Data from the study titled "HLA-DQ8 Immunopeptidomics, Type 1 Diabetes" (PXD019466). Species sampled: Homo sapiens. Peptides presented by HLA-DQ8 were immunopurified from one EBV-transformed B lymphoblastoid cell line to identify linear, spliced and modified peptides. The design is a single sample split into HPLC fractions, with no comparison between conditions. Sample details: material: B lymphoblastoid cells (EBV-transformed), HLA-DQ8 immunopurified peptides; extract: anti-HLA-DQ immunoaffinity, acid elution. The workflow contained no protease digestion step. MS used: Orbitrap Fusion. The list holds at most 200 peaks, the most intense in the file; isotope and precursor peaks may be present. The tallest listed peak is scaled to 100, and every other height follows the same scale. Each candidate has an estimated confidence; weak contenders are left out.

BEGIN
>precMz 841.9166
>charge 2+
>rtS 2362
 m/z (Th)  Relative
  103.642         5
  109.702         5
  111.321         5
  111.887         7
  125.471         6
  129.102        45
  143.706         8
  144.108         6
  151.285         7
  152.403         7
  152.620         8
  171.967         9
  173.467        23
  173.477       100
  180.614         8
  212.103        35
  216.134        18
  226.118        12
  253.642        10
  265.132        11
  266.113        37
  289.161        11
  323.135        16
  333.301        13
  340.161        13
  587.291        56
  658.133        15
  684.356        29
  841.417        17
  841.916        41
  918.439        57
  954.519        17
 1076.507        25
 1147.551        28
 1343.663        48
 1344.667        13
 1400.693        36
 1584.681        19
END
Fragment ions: 918.439 -> y8, 1076.507 -> y10, 1147.551 -> y11, 1343.663 -> y13, 1400.693 -> y14, 212.103 -> b2, 340.161 -> b4, 265.132 -> b3-H2O, 266.113 -> b3-NH3, 323.135 -> b4-NH3, 841.916 -> precursor 2+, 216.134 -> internal-SK, 226.118 -> internal-PAG, 684.356 -> internal-PELESK, 1344.667 -> y13 M+1
First choice: NPAGPVASAPELESKES
Conf.: 0.90
PTMs: none | Formula: C71H115N19O28 | Share of listed intensity explained: 51% | Backbone bonds with an ion: 6 of 16 | Protein's organism: Homo sapiens | Precursor neutral mass: 1681.819 Da